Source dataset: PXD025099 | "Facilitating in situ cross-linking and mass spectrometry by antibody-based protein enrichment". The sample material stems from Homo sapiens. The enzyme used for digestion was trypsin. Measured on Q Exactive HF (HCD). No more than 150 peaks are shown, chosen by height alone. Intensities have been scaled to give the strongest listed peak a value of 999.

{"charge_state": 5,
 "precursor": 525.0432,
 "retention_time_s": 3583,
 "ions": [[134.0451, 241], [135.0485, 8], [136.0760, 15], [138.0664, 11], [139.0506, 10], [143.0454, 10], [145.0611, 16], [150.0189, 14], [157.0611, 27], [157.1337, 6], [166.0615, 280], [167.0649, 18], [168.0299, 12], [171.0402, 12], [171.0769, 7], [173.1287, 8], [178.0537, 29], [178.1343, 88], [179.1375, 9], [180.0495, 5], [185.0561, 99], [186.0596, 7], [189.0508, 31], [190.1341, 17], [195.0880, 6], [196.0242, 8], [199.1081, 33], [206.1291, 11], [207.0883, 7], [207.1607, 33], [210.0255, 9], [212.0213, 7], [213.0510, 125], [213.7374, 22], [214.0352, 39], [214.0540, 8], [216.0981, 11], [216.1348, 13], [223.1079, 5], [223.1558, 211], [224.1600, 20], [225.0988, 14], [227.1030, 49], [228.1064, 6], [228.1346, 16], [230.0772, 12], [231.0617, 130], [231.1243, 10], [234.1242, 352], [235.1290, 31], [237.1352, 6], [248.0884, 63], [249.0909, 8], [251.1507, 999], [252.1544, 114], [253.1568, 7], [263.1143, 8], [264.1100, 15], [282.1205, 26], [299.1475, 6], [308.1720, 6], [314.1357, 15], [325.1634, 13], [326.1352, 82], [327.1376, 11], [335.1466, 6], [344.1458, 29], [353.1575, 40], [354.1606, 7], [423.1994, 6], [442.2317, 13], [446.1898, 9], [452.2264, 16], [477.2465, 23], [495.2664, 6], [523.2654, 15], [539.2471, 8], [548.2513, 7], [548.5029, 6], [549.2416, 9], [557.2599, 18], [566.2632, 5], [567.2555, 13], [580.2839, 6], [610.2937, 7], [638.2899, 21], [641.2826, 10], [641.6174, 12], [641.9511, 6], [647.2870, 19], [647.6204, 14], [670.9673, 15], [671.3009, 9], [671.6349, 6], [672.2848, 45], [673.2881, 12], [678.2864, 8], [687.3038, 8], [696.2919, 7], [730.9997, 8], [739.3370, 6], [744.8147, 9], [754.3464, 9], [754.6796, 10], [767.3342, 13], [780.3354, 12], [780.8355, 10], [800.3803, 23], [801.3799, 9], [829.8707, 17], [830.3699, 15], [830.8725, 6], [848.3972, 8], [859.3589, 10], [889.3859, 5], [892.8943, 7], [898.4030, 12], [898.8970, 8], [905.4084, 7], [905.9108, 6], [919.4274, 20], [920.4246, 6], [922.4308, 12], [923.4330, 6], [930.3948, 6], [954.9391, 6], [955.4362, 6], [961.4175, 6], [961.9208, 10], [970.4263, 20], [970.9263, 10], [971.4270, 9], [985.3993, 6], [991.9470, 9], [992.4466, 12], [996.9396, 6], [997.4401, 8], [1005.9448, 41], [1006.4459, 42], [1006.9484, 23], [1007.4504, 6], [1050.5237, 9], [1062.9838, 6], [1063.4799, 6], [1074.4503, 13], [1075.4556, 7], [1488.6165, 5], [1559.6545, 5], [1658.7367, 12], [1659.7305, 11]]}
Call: LHPESKDDKHGSYEDAVHSGALND
Certainty: 60%
Competing matches: none close
Marked peaks: 134.0451: y1; 135.0485: y1 13C; 136.0760: Y immonium; 145.0611: internal GS; 195.0880: internal HG; 199.1081: internal PE-CO; 207.0883: internal HS-H2O; 216.0981: internal SGA; 216.1348: internal SK; 223.1558: a2; 224.1600: a2 13C; 225.0988: internal HS; 227.1030: internal PE; 228.1064: internal PE 13C; 228.1346: internal LN; 230.0772: y2-H2O; 231.0617: y2-NH3; 237.1352: internal VH; 248.0884: y2; 249.0909: y2 13C; 251.1507: b2; 252.1544: b2 13C; 253.1568: b2 13C2; 264.1100: internal HGS-H2O; 282.1205: internal HGS; 308.1720: internal AVH; 314.1357: internal PES; 344.1458: y3-NH3; 353.1575: internal HSGA; 354.1606: internal HSGA 13C; 423.1994: internal DAVH; 442.2317: internal PESK; 446.1898: internal SKDD; 477.2465: b4; 557.2599: internal PESKD; 672.2848: internal PESKDD; 673.2881: internal PESKDD 13C; 696.2919: y7-NH3; 739.3370: b13-NH3^2+; 754.3464: b21^3+; 754.6796: b21^3+ 13C; 905.4084: b16^2+; 905.9108: b16^2+ 13C; 922.4308: b8; 923.4330: b8 13C; 954.9391: b17^2+; 955.4362: b17^2+ 13C; 1050.5237: b9